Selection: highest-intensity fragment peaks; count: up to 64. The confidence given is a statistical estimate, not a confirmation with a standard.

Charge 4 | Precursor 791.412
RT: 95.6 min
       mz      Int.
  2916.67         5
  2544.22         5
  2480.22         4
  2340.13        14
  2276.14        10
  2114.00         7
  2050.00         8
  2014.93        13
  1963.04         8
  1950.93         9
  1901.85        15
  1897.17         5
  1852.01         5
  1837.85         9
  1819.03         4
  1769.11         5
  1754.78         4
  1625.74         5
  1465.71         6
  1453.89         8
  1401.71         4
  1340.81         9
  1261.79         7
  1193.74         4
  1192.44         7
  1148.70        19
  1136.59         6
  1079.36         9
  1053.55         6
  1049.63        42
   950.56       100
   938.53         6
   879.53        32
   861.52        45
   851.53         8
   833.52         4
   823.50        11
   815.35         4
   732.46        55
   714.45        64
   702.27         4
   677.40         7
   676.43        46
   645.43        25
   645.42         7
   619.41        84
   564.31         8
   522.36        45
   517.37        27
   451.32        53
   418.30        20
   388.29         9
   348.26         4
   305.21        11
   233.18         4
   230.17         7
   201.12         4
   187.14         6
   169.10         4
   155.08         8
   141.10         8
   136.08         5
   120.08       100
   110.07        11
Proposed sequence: (+304.21)-LVQSFAVVLFEC(+57.02)HQM(+15.99)DDFGPAK(+304.21)
Match probability: 99%
Explained intensity: 88%
Cleavages seen: 20 of 21
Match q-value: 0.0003
Organism: Rattus norvegicus
Residues whose order the peaks leave open: H13-Q14
Peak labels:
  950.56 b6
  120.08 immonium F
  619.41 y3
  714.45 b4-H2O
  732.46 b4
  451.32 y1
  676.43 y4
  522.36 y2
  861.52 b5-H2O
  1049.63 b7
  879.53 b5
  517.37 b2
  645.43 b3
  418.30 b1
  1148.70 b8
  1901.85 y13
  2340.13 b17
  2014.93 y14
  110.07 immonium H
  823.50 y5
  305.21 cleaved tag
  2276.14 b17-CH4SO
  1837.85 y13-CH4SO
  1950.93 y14-CH4SO
  1963.04 b14
  2050.00 y15-CH4SO
  155.08 int(GP)
  851.53 a5
  141.10 int(PA-CO)
  2114.00 y15
  1261.79 b9
  938.53 y6
  1465.71 y10
  1136.59 y8-CH4SO
  1053.55 y7
  1625.74 y11
  2544.22 b19
  1401.71 y10-CH4SO
  1754.78 y12
  2480.22 b19-CH4SO
  169.10 int(PA)

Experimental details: The sample derives from Rattus norvegicus. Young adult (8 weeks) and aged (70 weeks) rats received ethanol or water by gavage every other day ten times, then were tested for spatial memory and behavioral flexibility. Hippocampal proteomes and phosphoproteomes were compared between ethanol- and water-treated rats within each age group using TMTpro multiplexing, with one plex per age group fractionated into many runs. Sample details: material: hippocampus; time: aged (70 weeks old at start); tmt mix: ethanol gavage and water gavage rats; fraction: 15. The enzyme used for digestion was trypsin. MS used: Q Exactive HF.